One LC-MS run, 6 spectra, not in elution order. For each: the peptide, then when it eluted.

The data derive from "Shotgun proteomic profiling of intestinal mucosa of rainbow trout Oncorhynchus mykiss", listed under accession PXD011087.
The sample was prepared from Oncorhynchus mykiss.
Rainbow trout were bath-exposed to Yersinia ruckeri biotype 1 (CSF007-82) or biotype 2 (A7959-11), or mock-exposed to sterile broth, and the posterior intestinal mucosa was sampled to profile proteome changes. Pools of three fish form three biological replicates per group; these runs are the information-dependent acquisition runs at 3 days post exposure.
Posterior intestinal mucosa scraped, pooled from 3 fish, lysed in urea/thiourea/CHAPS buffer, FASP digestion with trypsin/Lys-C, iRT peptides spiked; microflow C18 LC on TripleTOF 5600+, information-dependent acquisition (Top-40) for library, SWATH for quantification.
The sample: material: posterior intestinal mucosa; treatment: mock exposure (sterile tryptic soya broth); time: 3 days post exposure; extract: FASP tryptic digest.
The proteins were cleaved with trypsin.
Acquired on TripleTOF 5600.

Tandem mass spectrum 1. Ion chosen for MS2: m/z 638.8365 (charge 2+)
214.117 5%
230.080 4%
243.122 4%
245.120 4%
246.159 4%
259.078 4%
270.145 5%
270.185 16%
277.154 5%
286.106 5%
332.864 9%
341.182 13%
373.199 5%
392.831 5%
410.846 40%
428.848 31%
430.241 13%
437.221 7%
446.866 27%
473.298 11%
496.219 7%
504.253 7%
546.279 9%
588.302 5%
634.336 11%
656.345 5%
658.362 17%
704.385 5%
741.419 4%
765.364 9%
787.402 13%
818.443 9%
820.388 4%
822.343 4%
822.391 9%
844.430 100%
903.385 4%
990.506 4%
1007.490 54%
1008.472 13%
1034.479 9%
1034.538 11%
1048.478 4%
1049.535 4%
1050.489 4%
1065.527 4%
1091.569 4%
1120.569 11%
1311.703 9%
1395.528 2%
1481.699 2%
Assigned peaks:
ion	m/z
y2	246.159
b3	270.185
y9^2	504.253
y6	658.362
y7	787.402
y8	844.430
y9	1007.490
y10	1120.569
Proposed peptide: GVLYGEGQNLAR (firm, 99%)
Eluted at 41.4 min

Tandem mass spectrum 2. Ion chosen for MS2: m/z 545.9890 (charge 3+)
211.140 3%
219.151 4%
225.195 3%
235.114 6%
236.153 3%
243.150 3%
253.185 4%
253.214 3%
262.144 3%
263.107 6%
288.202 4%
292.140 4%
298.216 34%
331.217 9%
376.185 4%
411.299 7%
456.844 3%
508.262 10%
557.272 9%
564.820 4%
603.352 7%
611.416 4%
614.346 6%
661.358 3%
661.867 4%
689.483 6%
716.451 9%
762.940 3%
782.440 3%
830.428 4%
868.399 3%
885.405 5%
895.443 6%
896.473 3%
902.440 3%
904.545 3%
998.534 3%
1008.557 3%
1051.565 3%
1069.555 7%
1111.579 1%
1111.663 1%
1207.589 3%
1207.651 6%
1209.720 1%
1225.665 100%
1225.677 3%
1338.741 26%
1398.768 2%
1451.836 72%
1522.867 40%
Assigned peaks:
ion	m/z
b3	298.216
y2	331.217
b4	411.299
y8^2	508.262
y4-NH3	557.272
y9^2	564.820
y11-NH3^2	661.358
y7-NH3	885.405
y7	902.440
y9-NH3	1111.579
y10-H2O	1207.651
y10	1225.665
y11	1338.741
y12	1451.836
y13	1522.867
Proposed peptide: IALLPLLQAEQDRR (firm, 99%)
Eluted at 70.1 min

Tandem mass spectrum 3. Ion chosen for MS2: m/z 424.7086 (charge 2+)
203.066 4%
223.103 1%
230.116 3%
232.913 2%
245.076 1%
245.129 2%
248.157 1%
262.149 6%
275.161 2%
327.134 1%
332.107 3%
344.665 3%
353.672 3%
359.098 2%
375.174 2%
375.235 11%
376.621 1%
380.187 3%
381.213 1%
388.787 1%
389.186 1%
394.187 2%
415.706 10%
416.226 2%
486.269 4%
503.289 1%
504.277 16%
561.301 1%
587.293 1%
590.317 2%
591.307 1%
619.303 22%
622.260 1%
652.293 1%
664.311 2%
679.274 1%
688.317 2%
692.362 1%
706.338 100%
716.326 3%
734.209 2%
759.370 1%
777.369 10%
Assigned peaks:
ion	m/z
internal SD	203.066
b3	230.116
internal DE	245.076
y2-NH3	245.129
y2	262.149
b4-H2O	327.134
internal SDE	332.107
y6-H2O^2	344.665
y6^2	353.672
y3	375.235
y7-H2O^2	380.187
y7^2	389.186
p-H2O^2	415.706
y4-H2O	486.269
y4	504.277
y5	619.303
y6-H2O	688.317
y6	706.338
y7-H2O	759.370
y7	777.369
Proposed peptide: AASDELSR (firm, 99%)
Eluted at 16.2 min

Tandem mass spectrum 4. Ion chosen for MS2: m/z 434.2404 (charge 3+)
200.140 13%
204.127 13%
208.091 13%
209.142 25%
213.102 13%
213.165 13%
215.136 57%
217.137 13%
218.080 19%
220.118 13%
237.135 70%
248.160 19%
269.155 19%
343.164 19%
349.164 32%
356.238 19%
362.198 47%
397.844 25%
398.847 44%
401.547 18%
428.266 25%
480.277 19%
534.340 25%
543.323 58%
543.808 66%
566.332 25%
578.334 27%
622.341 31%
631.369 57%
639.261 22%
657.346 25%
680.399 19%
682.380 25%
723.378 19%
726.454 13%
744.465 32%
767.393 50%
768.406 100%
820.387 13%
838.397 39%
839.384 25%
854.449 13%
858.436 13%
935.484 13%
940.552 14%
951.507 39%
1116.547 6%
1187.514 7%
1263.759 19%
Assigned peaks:
ion	m/z
a2	209.142
y3-NH3^2	217.137
b2	237.135
y6^2	362.198
b5	578.334
y5	622.341
y6	723.378
y7-H2O	820.387
y7	838.397
y8	951.507
Proposed peptide: VHLLDTGDKFR (good, 95%)
Eluted at 38.8 min

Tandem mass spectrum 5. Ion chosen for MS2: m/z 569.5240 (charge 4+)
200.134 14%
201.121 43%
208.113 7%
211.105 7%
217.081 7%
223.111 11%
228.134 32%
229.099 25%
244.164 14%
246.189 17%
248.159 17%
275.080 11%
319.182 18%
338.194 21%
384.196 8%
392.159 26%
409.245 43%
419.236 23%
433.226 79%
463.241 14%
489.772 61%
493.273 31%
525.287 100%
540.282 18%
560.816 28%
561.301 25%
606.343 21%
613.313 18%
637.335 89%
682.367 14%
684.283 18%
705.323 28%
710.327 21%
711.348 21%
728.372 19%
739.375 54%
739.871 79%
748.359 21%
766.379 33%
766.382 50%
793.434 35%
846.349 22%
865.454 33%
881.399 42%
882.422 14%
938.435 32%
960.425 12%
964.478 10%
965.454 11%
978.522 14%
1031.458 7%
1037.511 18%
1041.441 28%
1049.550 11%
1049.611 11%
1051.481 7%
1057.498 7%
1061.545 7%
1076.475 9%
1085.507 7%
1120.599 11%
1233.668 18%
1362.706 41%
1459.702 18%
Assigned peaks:
ion	m/z
internal PM	229.099
internal NC(cam)	275.080
b3-H2O	338.194
y3	409.245
b7^2	433.226
b8^2	489.772
b4	493.273
b9^2	525.287
y4	540.282
b10^2	560.816
b5	606.343
y5	637.335
b18^3	710.327
b6-H2O	748.359
b6	766.379
b7	865.454
y7	881.399
y16^2	960.425
b8	978.522
y8	1041.441
b9	1049.550
y18-NH3^2	1051.481
b10	1120.599
Proposed peptide: RQAHLC(cam)VLAANC(cam)DEPMYVK (firm, 99%)
Eluted at 46.9 min

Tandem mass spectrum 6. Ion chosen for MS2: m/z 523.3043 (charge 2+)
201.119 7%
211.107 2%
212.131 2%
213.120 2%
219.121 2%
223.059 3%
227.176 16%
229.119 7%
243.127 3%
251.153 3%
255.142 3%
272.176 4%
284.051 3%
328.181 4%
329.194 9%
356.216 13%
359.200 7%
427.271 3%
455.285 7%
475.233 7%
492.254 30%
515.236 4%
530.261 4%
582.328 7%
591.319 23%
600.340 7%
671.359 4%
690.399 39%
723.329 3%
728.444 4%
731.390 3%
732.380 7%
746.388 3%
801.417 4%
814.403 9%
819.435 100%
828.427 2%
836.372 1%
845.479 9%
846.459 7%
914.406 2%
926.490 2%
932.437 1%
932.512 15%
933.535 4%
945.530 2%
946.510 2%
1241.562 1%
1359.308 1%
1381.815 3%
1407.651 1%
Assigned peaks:
ion	m/z
internal EV-H2O	211.107
b2	227.176
internal EV	229.119
y2-NH3	255.142
y2	272.176
y3	329.194
b3	356.216
b4	455.285
y4-NH3	475.233
y4	492.254
y5	591.319
y6	690.399
y7-H2O	801.417
y7	819.435
y8	932.512
Proposed peptide: LLEVVYGPR (firm, 99%)
Eluted at 51.1 min